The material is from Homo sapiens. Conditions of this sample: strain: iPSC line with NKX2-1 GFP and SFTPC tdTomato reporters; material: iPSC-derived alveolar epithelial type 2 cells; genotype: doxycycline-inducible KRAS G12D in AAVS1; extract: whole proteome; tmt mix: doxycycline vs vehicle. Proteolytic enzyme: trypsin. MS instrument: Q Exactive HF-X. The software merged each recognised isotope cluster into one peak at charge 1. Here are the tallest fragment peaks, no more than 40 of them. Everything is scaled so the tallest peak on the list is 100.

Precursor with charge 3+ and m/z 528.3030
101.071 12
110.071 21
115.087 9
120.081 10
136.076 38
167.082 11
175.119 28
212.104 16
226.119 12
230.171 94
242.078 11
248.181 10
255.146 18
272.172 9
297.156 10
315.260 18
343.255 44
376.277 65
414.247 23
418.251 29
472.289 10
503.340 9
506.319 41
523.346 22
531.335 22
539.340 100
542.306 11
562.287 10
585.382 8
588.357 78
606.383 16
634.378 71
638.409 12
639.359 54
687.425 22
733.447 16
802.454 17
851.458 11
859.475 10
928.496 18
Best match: (tmt)-LYQVPNPQAAPR 99%
Elemental formula: C69[13C]4H116N19[15N]O19 | Species: Homo sapiens | Stretches of unproven order: P5-N6
Ion assignments: tag ion 230.17 | b3 634.38 | y6 639.36 | b1 343.26 | b2 506.32 | Y immonium 136.08 | y1 175.12 | y4 414.25 | a1 315.26 | y2-17 255.15 | a3 606.38 | b4 733.45 | Q immonium 101.07 | y5 542.31 | int. PQA 297.16 | y2 272.17